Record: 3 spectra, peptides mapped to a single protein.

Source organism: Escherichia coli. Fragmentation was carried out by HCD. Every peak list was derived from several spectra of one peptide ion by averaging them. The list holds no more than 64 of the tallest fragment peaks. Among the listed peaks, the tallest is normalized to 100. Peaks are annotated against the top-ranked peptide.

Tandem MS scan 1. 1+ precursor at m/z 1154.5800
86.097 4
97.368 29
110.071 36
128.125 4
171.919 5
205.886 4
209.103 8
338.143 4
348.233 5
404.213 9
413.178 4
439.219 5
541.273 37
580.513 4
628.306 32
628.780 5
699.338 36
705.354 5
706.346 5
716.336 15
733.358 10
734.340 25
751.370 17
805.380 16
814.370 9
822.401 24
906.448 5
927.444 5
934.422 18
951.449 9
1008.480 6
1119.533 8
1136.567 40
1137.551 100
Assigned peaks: 1137.551 = parent-NH3, 1136.567 = parent-H2O, 541.273 = y5, 699.338 = y7, 110.071 = immonium H, 628.306 = y6, 734.340 = b7-NH3, 822.401 = b8, 934.422 = b9-NH3, 751.370 = b7, 805.380 = b8-NH3, 733.358 = b7-H2O, 404.213 = y4, 951.449 = b9, 814.370 = y8, 209.103 = HA internal, 1008.480 = b10, 927.444 = y9, 86.097 = immonium L/I, 338.143 = HAE internal
Call: QVIDASHAEGK (almost certain)

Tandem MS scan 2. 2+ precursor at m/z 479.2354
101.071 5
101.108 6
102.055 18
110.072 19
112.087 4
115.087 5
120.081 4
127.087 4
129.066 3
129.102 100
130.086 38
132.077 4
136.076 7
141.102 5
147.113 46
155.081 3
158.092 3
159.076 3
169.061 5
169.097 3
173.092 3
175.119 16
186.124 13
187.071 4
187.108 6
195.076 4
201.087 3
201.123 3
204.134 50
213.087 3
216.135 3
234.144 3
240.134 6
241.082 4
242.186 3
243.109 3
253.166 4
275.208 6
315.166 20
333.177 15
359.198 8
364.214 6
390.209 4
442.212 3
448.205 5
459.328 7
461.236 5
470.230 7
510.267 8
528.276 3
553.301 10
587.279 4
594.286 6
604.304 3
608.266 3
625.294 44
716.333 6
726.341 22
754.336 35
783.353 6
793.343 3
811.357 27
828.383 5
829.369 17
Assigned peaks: 129.102 = y1-H2O, 204.134 = y2, 147.113 = y1, 625.294 = b5, 130.086 = y1-NH3, 754.336 = b6, 811.357 = b7, 726.341 = a6, 315.166 = y3-H2O, 102.055 = immonium E, 333.177 = y3, 186.124 = y2-H2O, 359.198 = y6^2+, 510.267 = b4, 470.230 = parent-H2O^2+, 187.108 = y2-NH3, 101.108 = immonium K, 783.353 = a7, 448.205 = y4, 169.061 = EG-H2O internal, 112.087 = immonium R-NH3, 187.071 = EG internal, 587.279 = y5-NH3, 241.082 = b2, 604.304 = y5, 213.087 = a2, 608.266 = b5-NH3, 159.076 = EG-CO internal, 793.343 = b7-H2O
Call: Q(pyro)ELRDEGK (almost certain)

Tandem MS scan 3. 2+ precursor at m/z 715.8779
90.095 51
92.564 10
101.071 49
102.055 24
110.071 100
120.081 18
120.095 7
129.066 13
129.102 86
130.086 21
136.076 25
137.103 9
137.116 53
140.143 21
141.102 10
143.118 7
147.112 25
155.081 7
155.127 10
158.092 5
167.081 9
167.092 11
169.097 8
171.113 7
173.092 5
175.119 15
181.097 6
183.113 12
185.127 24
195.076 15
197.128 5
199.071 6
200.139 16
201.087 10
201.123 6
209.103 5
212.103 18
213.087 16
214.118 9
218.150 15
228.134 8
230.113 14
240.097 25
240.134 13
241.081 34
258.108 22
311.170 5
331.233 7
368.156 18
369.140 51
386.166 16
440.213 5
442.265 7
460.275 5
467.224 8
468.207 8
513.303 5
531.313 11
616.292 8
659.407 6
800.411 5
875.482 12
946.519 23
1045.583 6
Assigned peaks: 129.102 = y1-H2O, 369.140 = b3-NH3, 101.071 = a1, 241.081 = b2-NH3, 240.097 = b2-H2O, 147.112 = y1, 102.055 = immonium E, 946.519 = y9, 258.108 = b2, 130.086 = y1-NH3, 368.156 = b3-H2O, 386.166 = b3, 200.139 = y2-H2O, 218.150 = y2, 230.113 = a2, 875.482 = y8, 531.313 = y5, 467.224 = b4-H2O, 468.207 = b4-NH3, 442.265 = y4-H2O, 331.233 = y3, 201.123 = y2-NH3, 1045.583 = y10, 659.407 = y6, 460.275 = y4, 513.303 = y5-H2O
Call: QEQVASEKAELAK (almost certain)

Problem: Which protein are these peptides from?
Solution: Phosphoenolpyruvate-protein phosphotransferase (ptsI, P08839).

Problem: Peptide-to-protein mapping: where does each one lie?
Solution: QEQVASEKAELAK (243-255), QELRDEGK (411-418), QVIDASHAEGK (487-497).

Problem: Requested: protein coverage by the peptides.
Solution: Covered: 32 of 575 residues = 6%.